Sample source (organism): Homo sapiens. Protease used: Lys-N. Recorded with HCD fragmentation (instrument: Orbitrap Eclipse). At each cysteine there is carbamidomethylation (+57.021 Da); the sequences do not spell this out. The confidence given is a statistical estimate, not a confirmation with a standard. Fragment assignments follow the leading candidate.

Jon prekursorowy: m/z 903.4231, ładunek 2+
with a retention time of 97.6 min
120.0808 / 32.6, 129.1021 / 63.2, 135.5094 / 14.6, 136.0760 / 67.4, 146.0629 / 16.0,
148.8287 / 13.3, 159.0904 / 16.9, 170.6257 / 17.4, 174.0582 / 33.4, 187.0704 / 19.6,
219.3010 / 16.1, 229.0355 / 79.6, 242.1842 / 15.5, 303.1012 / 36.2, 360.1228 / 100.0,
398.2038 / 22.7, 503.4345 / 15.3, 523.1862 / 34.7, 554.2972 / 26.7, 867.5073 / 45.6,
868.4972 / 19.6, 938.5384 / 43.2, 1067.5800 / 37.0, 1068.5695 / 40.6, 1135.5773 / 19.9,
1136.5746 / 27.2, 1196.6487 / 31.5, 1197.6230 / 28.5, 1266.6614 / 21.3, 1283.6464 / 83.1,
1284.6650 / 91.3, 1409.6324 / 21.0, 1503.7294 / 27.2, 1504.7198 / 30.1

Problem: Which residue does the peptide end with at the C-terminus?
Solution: E = glutamate.

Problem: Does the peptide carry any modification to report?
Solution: Yes, the peptide has acetylation on the N-terminus.

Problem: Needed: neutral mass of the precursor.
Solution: Result 1804.832 Da; calc: (m/z − 1.00728) × 2.

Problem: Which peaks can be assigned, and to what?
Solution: 360.1228 is b3 | 1283.6464 is y11 | 136.0760 is immonium Y | 867.5073 is y7 | 938.5384 is y8 | 1067.5800 is y9 | 303.1012 is b2 | 523.1862 is b4 | 174.0582 is b1 | 1196.6487 is y10 | 1504.7198 is y13 iso1 | 1503.7294 is y13 | 554.2972 is y4 | 398.2038 is y3 | 187.0704 is int(EG) | 146.0629 is a1

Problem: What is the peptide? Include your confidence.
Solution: {"(ac)-MEGYSEEASLLRHLE": "99%"}

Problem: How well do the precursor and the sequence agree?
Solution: m/z (calc) = 903.4224; error = +0.8 ppm.

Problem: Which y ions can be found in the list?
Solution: y3, y4, y7, y8, y9, y10, y11 and y13.